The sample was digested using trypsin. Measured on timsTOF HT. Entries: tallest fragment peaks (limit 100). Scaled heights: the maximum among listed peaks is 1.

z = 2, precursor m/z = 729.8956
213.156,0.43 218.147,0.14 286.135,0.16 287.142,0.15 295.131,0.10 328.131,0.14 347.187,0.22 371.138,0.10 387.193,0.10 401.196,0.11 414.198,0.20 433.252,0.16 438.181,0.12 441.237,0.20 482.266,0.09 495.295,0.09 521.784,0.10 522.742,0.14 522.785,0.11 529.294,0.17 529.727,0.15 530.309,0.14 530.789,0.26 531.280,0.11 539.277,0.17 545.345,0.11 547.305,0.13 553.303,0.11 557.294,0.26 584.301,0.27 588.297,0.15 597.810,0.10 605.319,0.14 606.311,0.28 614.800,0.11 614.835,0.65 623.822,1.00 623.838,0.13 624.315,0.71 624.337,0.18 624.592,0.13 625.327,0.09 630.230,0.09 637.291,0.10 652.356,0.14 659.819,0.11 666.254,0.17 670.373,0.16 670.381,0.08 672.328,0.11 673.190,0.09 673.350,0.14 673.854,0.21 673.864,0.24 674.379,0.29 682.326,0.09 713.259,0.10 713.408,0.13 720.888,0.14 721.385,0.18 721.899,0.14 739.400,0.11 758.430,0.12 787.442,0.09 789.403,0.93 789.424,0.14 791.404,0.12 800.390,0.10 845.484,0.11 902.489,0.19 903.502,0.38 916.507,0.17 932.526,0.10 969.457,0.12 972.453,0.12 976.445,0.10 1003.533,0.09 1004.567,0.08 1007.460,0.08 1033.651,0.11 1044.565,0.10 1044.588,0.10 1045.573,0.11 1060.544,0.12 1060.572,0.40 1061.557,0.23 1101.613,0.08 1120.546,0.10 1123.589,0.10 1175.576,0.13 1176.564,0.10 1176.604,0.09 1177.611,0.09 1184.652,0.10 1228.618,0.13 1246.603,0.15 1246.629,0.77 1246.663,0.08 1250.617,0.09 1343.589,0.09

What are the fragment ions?
  623.822 y11^2
  789.403 y6
  1246.629 y11
  213.156 b2
  1060.572 y9
  674.379 y5
  557.294 b6
  530.789 y9^2
  673.854 y12^2 13C
  902.489 y7
  721.385 precursor-17^2
  529.294 a6
  539.277 b6-18
  588.297 y10^2
  673.350 y12^2
  720.888 precursor-18^2
  652.356 b7-18
  1228.618 y11-18
  1175.576 y10
  545.345 y4
  614.800 y11-18^2
  521.784 y9-18^2
  1003.533 y8
  670.381 b7

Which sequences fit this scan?
LVADGTIDELREK
Reliability: secure, 99%
Alternative assignments: none

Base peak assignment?
m/z 623.822 is identified as y11^2, representing the last 11 residues (ADGTIDELREK), charge 2+.